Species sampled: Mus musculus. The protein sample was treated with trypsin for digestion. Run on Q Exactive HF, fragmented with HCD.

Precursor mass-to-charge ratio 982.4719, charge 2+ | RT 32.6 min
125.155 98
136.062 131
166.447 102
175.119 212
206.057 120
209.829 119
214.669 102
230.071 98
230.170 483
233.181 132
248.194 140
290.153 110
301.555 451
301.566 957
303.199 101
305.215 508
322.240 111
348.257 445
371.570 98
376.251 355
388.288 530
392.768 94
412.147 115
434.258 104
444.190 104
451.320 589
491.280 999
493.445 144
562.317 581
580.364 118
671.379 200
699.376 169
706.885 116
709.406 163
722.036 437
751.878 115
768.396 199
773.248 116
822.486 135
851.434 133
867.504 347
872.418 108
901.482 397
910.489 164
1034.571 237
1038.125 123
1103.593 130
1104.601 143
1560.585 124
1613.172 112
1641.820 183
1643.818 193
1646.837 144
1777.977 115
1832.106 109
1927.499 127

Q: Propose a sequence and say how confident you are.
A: [TMTpro]-ADAHS[Phospho]M[Oxidation]ELEEK[TMTpro]
Probability: 0.99
Competing matches: none in contention

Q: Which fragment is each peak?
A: y1 = 451.32 | y2 = 580.36 | y3 = 709.41 | y4 = 822.49 | b1 = 376.25 | b2 = 491.28 | b3 = 562.32 | b4 = 699.38 | y6-CH4SO = 1034.57 | b5-H3PO4 = 768.40 | a1 = 348.26 | a4 = 671.38 | cleaved tag = 305.22